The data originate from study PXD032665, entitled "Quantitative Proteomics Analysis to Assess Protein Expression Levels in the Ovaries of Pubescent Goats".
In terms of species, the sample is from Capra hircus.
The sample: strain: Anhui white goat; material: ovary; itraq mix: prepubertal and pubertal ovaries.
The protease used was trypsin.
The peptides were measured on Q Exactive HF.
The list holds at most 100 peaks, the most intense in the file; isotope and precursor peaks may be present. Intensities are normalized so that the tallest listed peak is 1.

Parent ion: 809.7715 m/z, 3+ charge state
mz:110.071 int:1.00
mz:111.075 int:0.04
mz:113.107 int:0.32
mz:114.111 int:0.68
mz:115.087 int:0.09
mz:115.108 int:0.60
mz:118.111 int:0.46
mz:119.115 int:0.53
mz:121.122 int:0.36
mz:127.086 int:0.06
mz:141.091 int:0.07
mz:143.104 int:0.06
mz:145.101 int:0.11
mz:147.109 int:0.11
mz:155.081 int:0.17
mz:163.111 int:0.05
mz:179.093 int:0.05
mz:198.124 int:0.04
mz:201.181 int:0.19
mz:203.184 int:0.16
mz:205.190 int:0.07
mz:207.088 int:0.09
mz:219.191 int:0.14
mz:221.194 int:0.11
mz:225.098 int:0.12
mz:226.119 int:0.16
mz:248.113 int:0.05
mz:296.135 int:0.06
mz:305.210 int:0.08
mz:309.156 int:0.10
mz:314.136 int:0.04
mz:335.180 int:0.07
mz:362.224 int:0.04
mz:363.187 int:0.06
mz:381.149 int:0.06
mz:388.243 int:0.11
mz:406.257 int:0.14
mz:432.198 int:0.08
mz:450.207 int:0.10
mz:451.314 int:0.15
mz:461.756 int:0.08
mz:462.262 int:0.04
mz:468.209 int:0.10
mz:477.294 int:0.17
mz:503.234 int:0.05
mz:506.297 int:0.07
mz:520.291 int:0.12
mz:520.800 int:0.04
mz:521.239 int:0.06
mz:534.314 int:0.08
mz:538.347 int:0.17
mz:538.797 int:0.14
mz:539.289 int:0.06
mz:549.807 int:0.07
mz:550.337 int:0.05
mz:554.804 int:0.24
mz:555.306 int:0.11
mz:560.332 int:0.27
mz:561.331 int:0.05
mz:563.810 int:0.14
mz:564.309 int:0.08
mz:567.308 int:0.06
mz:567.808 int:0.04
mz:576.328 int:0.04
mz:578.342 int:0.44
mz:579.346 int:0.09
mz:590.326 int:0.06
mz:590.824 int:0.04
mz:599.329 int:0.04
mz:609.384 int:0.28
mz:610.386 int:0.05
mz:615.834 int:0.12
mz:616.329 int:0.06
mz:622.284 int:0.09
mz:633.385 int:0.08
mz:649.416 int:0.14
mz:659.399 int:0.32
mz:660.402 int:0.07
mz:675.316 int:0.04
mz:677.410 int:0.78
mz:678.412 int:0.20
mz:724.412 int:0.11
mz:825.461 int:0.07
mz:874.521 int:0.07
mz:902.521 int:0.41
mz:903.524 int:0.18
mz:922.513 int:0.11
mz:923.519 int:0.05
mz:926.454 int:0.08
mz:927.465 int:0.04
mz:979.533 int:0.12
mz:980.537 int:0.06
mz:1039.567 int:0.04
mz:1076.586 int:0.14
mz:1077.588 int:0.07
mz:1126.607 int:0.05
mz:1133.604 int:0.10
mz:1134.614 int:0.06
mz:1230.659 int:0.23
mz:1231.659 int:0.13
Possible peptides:
* (itraq8)-TATVPQHSAPGPGPTDASK(itraq8), secure, 99%
Modified residues: an iTRAQ 8-plex tag on the N-terminus and an iTRAQ 8-plex tag on K19
Cleavages seen: 17 of 18
Taxon: Capra hircus
Marked peaks:
imm. H	110.071
b4	677.410
reporter ion	114.111
reporter ion	115.108
reporter ion	119.115
reporter ion	118.111
b3	578.342
b6	902.521
reporter ion	121.122
b4-H2O	659.399
reporter ion	113.107
y3	609.384
b3-H2O	560.332
b8-H2O^2+	554.804
y10	1230.659
b4 M+1	678.412
b6 M+1	903.524
int PG	155.081
y2	538.347
b2	477.294
int PQ	226.119
y1	451.314
a4	649.416
y8^2+	538.797
y8	1076.586
b8^2+	563.810
b1	406.257
y10 M+1	1231.659
y7	979.533
int HS	225.098
y10^2+	615.834
b7^2+	520.291
y6	922.513
y4	724.412
b8-H2O^2+ M+1	555.306
int PGPTD	468.209
int PQHS	450.207
y9	1133.604
int PGPG	309.156
int HS-H2O	207.088
b3 M+1	579.346
b8^2+ M+1	564.309
y6^2+	461.756
intact tag	305.210
b4-H2O M+1	660.402
a6	874.521
y8 M+1	1077.588
y5	825.461
int PG-CO	127.086
y9^2+	567.308
int HSA	296.135
b9-H2O^2+	590.326
y7 M+1	980.537
y9 M+1	1134.614
b8	1126.607
b3-H2O M+1	561.331
y6 M+1	923.519
y3 M+1	610.386
int PTD	314.136
b7	1039.567
imm. H M+1	111.075
int PQ-CO	198.124
b9^2+	599.329
y9^2+ M+1	567.808
b9-H2O^2+ M+1	590.824
y6^2+ M+1	462.262